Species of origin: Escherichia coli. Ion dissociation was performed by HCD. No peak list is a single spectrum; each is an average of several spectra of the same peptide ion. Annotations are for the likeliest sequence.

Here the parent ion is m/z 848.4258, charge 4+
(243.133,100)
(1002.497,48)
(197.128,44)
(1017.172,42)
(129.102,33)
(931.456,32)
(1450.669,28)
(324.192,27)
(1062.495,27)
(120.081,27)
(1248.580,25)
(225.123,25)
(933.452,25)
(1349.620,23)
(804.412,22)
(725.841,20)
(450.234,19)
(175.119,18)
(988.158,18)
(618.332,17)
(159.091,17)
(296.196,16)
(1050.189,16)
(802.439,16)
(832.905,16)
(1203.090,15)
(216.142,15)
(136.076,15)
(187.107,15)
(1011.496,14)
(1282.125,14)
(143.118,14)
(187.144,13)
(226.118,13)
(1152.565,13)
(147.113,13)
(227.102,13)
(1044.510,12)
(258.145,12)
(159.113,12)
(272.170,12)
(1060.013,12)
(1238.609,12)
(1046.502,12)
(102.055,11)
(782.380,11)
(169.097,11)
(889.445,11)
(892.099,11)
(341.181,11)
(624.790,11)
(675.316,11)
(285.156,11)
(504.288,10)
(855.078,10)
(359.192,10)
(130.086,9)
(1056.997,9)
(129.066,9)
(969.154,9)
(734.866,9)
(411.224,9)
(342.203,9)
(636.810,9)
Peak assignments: 243.13 = b2, 1002.50 = y16++, 1017.17 = y27+++, 129.10 = y1-H2O, 931.46 = y24+++, 1450.67 = y11, 324.19 = b3-H2O, 1062.50 = y8, 1248.58 = y9, 225.12 = b2-H2O, 933.45 = y7, 1349.62 = y10, 804.41 = y6, 725.84 = y11++, 988.16 = y26+++, 618.33 = y5, 159.09 = imm. W, 1050.19 = y28+++, 832.91 = y13++, 1203.09 = y20++, 187.11 = VS internal, 1282.13 = y22++, 1152.57 = y19++, 147.11 = y1, 227.10 = PE internal, 258.15 = SGL internal, 159.11 = VS-CO internal, 1060.01 = y17++, 1238.61 = y21++, 102.06 = a1, 782.38 = y12++, 169.10 = VS-H2O internal, 889.45 = y14++, 341.18 = KDP internal, 624.79 = y9++, 675.32 = y10++, 504.29 = y4, 855.08 = y22+++, 359.19 = SGLT internal, 130.09 = y1-NH3, 969.15 = y25+++, 411.22 = b4-H2O, 342.20 = b3
Matches:
1) ELVSGLTQSATGKDPEITITTWEEWNSNRK | 99%
Modified residues: none
Molecular formula: C147H232N40O52
Share of listed intensity explained: 72%
Organism: Escherichia coli
Order not fixed by the main ion series: E1-L2, T7-Q8, G12-K13, P15-E16, S27-R29